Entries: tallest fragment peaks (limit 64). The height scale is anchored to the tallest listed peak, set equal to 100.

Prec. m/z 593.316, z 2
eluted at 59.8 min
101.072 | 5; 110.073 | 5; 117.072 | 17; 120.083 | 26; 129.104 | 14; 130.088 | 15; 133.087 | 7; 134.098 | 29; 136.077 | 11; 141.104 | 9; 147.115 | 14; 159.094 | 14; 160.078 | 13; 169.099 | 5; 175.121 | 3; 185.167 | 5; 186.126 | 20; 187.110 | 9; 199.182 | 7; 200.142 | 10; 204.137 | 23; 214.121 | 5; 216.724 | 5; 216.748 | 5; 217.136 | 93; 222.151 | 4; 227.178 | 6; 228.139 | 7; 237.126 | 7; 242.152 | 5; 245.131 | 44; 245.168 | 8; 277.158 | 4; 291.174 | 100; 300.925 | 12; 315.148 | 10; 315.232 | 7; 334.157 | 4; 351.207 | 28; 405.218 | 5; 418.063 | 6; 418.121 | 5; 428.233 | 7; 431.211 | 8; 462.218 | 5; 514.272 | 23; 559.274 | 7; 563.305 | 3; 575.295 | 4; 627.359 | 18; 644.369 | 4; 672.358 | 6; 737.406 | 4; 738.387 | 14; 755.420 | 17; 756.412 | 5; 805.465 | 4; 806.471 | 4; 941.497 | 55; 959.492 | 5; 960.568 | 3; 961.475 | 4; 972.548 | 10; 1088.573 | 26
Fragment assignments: 147.115 -> y1+, 204.137 -> y2+, 351.207 -> y3+, 514.272 -> y4+, 627.359 -> y5+, 755.420 -> y6+, 941.497 -> y7+, 1088.573 -> y8+, 245.131 -> b2+, 431.211 -> b3+, 559.274 -> b4+, 672.358 -> b5+, 129.104 -> y1-H2O+, 130.088 -> y1-NH3+, 186.126 -> y2-H2O+, 187.110 -> y2-NH3+, 738.387 -> y6-NH3+, 217.136 -> a2+, 242.152 -> int QL, 277.158 -> int LY, 315.148 -> int WQ, 334.157 -> int FW, 405.218 -> int QLY, 428.233 -> int WQL, 462.218 -> int FWQ, 101.072 -> immonium Q, 120.083 -> immonium F, 136.077 -> immonium Y, 159.094 -> immonium W
Call: PFWQLYFGK (secure)
Mods: none
Theoretical neutral mass: 1184.6019 Da
Bond coverage: 8 of 8
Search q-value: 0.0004
Observed mass: 1184.617 Da
Order not fixed by the main ion series: none

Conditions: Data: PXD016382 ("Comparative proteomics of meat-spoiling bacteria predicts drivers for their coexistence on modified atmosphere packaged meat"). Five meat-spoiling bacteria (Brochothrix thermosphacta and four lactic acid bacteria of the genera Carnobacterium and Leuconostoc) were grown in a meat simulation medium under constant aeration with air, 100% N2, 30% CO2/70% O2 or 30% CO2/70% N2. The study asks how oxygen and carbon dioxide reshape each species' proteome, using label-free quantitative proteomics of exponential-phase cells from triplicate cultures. Recorded for this sample: material: bacterial cells; medium: meat simulation medium; time: exponential growth phase. The proteins had been digested by trypsin. Setup: Q Exactive HF-X, HCD.